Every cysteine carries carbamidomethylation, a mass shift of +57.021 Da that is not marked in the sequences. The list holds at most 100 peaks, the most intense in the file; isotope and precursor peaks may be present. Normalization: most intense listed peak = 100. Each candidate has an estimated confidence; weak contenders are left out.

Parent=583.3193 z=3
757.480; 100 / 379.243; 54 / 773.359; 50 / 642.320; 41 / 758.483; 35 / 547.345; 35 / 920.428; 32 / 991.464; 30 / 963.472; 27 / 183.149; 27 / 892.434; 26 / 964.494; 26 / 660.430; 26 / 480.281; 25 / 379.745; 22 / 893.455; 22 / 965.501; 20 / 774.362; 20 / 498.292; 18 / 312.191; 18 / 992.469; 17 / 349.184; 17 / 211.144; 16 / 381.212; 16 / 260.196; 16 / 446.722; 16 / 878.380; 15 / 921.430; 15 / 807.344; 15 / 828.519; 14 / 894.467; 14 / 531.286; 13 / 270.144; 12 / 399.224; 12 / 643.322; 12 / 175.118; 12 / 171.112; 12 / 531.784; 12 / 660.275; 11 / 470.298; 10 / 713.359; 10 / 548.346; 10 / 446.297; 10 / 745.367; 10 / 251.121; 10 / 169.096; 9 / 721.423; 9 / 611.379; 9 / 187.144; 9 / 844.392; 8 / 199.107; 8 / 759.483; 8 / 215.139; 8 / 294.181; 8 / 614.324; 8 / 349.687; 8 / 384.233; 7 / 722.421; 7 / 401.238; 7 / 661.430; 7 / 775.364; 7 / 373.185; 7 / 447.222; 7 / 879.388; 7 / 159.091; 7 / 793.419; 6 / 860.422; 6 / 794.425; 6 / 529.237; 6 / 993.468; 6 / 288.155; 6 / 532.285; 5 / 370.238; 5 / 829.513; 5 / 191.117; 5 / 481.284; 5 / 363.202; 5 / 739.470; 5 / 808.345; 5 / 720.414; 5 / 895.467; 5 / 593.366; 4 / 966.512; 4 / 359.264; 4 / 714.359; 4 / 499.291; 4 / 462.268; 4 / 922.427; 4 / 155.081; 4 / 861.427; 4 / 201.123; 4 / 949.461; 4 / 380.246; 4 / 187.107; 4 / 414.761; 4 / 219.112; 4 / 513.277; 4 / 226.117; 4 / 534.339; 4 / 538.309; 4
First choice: INREEMFAPLTSVIK (confident, 99%)
Modified residues: none; Elemental formula: C78H130N20O23S; Calculated monoisotopic mass: 1746.9338 Da; Share of listed intensity explained: 65%; Bond coverage: 11 of 14; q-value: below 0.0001; Measured neutral mass: 1746.936 Da; Order not shown by the fragments: I1-R3, I14-K15
Ions assigned: 757.480: y7, 379.243: y7^2+, 773.359: b6, 642.320: b5, 758.483: y7 13C, 547.345: y5, 920.428: b7, 991.464: b8, 963.472: a8, 183.149: internal-PL-28, 892.434: a7, 660.430: y6, 379.745: y7^2+ 13C, 774.362: b6 13C, 498.292: internal-PLTSV, 312.191: internal-PLT, 992.469: b8 13C, 211.144: internal-PL, 260.196: y2, 921.430: b7 13C, 828.519: y8, 270.144: internal-TSV-18, 399.224: internal-PLTS, 643.322: b5 13C, 548.346: y5 13C, 446.297: y4, 745.367: a6, 169.096: internal-AP, 611.379: internal-PLTSVI, 759.483: y7 13C2, 215.139: y4-17^2+, 294.181: internal-PLT-18, 614.324: a5, 384.233: b3, 401.238: internal-LTSV, 661.430: y6 13C, 775.364: b6 13C2, 529.237: internal-NREE, 993.468: b8 13C2, 288.155: internal-TSV, 370.238: y7-18^2+, 191.117: internal-FA-28, 739.470: y7-18, 359.264: y3, 499.291: internal-PLTSV 13C, 922.427: b7 13C2, 380.246: y7^2+ 13C2, 187.107: internal-SV, 414.761: y8^2+, 219.112: internal-FA, 513.277: b4

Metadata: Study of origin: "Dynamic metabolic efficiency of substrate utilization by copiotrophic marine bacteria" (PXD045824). The study covers Alteromonas macleodii and Ruegeria pomeroyi DSS-3. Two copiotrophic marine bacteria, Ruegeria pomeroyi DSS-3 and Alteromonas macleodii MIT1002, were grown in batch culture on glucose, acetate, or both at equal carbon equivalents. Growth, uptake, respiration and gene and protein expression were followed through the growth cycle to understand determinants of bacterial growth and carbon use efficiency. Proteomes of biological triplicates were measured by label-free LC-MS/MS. The sample: strain: DSS-3; material: cells; medium: acetate. The peptides result from digestion with trypsin. The mass spectrometer was Orbitrap Fusion.